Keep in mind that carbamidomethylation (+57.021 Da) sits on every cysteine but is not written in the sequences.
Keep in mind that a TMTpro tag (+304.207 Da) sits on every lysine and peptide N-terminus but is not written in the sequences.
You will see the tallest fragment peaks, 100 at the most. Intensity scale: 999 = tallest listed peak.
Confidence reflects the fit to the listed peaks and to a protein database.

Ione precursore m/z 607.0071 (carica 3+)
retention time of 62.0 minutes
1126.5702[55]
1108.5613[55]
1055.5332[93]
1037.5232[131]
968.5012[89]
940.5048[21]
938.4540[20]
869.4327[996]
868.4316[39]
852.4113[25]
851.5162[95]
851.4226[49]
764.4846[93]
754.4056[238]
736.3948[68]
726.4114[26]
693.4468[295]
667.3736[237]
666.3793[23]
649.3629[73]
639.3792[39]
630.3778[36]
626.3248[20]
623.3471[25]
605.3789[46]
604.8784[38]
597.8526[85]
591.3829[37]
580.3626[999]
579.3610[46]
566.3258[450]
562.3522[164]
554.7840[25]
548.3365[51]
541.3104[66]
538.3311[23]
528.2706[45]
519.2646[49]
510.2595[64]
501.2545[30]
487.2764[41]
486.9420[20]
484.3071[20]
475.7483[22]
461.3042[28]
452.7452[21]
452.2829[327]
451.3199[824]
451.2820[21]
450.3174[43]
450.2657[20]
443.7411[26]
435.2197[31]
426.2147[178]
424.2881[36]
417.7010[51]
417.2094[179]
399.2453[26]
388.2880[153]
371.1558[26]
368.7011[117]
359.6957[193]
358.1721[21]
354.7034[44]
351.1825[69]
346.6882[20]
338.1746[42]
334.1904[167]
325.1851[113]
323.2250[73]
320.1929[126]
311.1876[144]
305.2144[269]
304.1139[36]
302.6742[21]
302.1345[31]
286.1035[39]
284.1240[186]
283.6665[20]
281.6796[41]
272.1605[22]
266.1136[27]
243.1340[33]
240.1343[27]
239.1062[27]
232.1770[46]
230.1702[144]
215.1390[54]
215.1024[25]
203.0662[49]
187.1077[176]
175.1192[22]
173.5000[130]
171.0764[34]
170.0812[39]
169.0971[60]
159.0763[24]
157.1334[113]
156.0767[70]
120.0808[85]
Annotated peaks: F immonium at 120.08, SA internal at 159.08, VS-H2O internal at 169.10, VS internal at 187.11, SD internal at 203.07, DV internal at 215.10, IE-CO internal at 215.14, IE internal at 243.13, SAI internal at 272.16, y2-H2O²⁺ at 281.68, SDV-H2O internal at 284.12, TSD-H2O internal at 286.10, SDV internal at 302.13, TSD internal at 304.11, intact tag at 305.21, a1 at 424.29, y1 at 451.32, b1 at 452.28, a2 at 538.33, y2-H2O at 562.35, b2 at 566.33, y2 at 580.36, a3 at 639.38, b3-H2O at 649.36, b3 at 667.37, y3 at 693.45, a4 at 726.41, b4-H2O at 736.39, b4 at 754.41, y4 at 764.48, b5-H2O at 851.42, y5 at 851.52, b5-NH3 at 852.41, b5 at 869.43, a6 at 940.50, b6 at 968.50, b7-H2O at 1037.52, b7 at 1055.53, b8-H2O at 1108.56, b8 at 1126.57
Candidate peptides: {"FNTSDVSAIEK": 0.99}
PTMs: only the fixed ones
Formula: C68[13C]14H133N15[15N]4O26
Theoretical neutral mass: 1818.0020 Da
Precursor error: -1.4 ppm
Backbone bonds with an ion: 10 of 10
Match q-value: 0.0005
From protein: Hexokinase-1 (Hk1, P05708)
Residues: 334-344
Stretches of unproven order: none

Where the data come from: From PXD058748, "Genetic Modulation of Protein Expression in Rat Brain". The analysed material came from Rattus norvegicus. Recorded for this sample: material: whole brain. The sample was digested using trypsin. Mass spectrometer Orbitrap Fusion, fragmentation HCD.